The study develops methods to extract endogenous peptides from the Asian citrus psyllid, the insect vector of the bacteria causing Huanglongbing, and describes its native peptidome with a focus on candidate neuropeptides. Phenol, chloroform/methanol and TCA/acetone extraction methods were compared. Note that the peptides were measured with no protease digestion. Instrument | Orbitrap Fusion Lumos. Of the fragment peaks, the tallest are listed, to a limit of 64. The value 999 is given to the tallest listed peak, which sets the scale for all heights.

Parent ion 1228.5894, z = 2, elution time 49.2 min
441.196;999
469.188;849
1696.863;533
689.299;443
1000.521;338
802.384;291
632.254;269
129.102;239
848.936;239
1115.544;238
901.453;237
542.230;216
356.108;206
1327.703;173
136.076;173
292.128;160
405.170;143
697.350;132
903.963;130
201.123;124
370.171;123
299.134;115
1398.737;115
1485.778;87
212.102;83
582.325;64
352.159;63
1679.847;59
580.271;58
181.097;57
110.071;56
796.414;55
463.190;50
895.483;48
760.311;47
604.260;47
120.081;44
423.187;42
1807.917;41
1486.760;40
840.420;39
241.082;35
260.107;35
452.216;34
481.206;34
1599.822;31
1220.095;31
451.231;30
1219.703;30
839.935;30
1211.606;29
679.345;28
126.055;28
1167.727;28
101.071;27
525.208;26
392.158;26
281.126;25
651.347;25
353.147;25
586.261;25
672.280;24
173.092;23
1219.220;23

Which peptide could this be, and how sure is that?
#1 (pyro)-QEDIYQPNSAVLDVVIFHRDD (0.99)

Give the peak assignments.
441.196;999 a4
469.188;849 b4
1696.863;533 y15
689.299;443 y5
1000.521;338 y8
802.384;291 y6
632.254;269 b5
129.102;239 unassigned
848.936;239 y15++
1115.544;238 y9
901.453;237 y7
542.230;216 y4
356.108;206 b3
1327.703;173 y11
136.076;173 Y immonium
292.128;160 internal YQ
405.170;143 y3
697.350;132 unassigned
903.963;130 y16-H2O++
201.123;124 unassigned
370.171;123 internal PNSA
299.134;115 internal PNS
1398.737;115 y12
1485.778;87 y13
212.102;83 internal PN
582.325;64 internal PNSAVL
352.159;63 unassigned
1679.847;59 y15-NH3
580.271;58 unassigned
181.097;57 unassigned
110.071;56 H immonium
796.414;55 unassigned
463.190;50 unassigned
895.483;48 unassigned
760.311;47 b6
604.260;47 a5
120.081;44 F immonium
423.187;42 unassigned
1807.917;41 y16-NH3
1486.760;40 unassigned
840.420;39 y15-NH3++
241.082;35 b2
260.107;35 unassigned
452.216;34 unassigned
481.206;34 unassigned
1599.822;31 y14
1220.095;31 unassigned
451.231;30 unassigned
1219.703;30 unassigned
839.935;30 y15-H2O++
1211.606;29 y10-NH3
679.345;28 unassigned
126.055;28 unassigned
1167.727;28 unassigned
101.071;27 Q immonium
525.208;26 y4-NH3
392.158;26 unassigned
281.126;25 internal PNS-H2O
651.347;25 unassigned
353.147;25 unassigned
586.261;25 unassigned
672.280;24 y5-NH3
173.092;23 unassigned
1219.220;23 unassigned

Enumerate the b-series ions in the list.
b2, b3, b4, b5 and b6.

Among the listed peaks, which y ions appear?
y3, y4, y5, y6, y7, y8, y9, y11, y12, y13, y14 and y15.

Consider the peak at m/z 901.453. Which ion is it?
m/z 901.453 is y7: the last 7 residues (VIFHRDD), charge 1+.

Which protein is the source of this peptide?
Allergen Cr-PI (LOC103514781, A0A1S4EI64), residues 992 to 1012.